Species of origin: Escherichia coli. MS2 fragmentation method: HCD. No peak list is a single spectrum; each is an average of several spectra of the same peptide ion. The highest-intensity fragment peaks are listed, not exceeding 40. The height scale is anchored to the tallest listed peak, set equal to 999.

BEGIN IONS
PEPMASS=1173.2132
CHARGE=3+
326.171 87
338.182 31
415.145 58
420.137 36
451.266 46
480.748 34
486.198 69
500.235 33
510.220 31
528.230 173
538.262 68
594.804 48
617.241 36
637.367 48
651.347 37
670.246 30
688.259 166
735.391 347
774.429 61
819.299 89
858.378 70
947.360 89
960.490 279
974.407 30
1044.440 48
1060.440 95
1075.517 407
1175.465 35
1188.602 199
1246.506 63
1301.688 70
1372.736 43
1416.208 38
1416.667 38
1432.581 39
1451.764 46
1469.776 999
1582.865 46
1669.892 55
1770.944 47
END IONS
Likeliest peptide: SDPDLC[Carbamidomethyl]MQLDAWDAETSIPALLN[Deamidated]GEHSVLYR
Reliability: 99%
Lower-ranked matches: none in contention
Modified residues: carbamidomethylation on C6 and deamidation on N23; Calculated mass: 3516.6177 Da; Bonds covered: 21 of 30; Protein: Uncharacterized protein YebV (yebV, P64503); Protein positions: 33-63; Order taken from the database: S1-D4, D13-E15, P19-A20, G24-E25, S27-V28, Y30-R31
Peaks accounted for:
  326.171 internal PDL
  338.182 y2
  415.145 b4
  420.137 internal C[Carbamidomethyl]MQ
  451.266 y3
  480.748 y8++
  486.198 internal PDLC[Carbamidomethyl]
  500.235 a5
  510.220 b5-H2O
  528.230 b5
  538.262 y9++
  594.804 y10++
  617.241 internal PDLC[Carbamidomethyl]M
  637.367 y5
  651.347 y11++
  670.246 b6-H2O
  688.259 b6
  735.391 y13++
  774.429 y6
  819.299 b7
  947.360 b8
  960.490 y8
  1060.440 b9
  1075.517 y9
  1175.465 b10
  1188.602 y10
  1246.506 b11
  1301.688 y11
  1432.581 b12
  1451.764 y13-H2O
  1469.776 y13
  1582.865 y14
  1669.892 y15
  1770.944 y16